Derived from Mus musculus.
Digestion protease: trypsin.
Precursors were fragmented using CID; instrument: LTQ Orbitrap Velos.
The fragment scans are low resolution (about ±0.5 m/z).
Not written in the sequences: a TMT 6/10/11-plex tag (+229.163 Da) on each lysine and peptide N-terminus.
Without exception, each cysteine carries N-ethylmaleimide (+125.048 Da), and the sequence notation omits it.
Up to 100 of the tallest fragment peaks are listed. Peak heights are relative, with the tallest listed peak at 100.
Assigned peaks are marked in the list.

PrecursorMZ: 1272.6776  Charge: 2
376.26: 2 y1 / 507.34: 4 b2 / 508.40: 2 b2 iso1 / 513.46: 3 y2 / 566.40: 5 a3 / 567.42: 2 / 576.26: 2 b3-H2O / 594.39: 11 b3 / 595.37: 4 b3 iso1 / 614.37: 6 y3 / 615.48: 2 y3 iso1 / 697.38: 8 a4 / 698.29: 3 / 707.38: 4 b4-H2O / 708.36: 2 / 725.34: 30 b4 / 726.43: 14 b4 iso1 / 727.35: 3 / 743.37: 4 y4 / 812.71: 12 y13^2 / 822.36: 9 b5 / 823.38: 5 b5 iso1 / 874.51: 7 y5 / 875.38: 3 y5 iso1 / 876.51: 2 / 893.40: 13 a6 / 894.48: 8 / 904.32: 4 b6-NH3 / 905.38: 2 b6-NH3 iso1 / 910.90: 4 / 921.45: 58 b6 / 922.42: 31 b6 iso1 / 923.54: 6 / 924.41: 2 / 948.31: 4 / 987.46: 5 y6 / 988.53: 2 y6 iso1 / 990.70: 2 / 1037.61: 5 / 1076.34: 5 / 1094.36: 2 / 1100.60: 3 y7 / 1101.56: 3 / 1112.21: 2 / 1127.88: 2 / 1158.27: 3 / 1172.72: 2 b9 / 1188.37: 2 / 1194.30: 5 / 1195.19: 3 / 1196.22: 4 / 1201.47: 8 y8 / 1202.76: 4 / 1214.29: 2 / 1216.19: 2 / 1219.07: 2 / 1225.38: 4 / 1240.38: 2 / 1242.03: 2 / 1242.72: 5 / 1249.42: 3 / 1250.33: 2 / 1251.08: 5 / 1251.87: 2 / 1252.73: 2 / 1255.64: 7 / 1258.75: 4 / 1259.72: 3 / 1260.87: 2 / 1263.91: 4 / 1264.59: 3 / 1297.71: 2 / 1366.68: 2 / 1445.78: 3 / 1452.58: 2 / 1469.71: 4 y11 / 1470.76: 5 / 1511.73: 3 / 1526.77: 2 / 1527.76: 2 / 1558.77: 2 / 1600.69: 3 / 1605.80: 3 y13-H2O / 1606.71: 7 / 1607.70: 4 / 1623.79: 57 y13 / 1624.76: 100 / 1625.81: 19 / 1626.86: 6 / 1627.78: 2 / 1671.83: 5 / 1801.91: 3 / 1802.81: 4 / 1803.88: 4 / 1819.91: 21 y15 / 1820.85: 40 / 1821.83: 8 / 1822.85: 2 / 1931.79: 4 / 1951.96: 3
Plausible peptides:
#1 YNSMPVPGPNGTILMETHK: 99%
Modified residues: only the fixed ones; Chemical formula: C107[13C]8H184N26[15N]2O32S2; Monoisotopic mass: 2543.3282 Da; Precursor mass error: +4.9 ppm; Intensity explained: 48%; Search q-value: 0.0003; Measured neutral mass: 2543.341 Da; Order not shown by the fragments: Y1-N2, P7-G8, N10-G11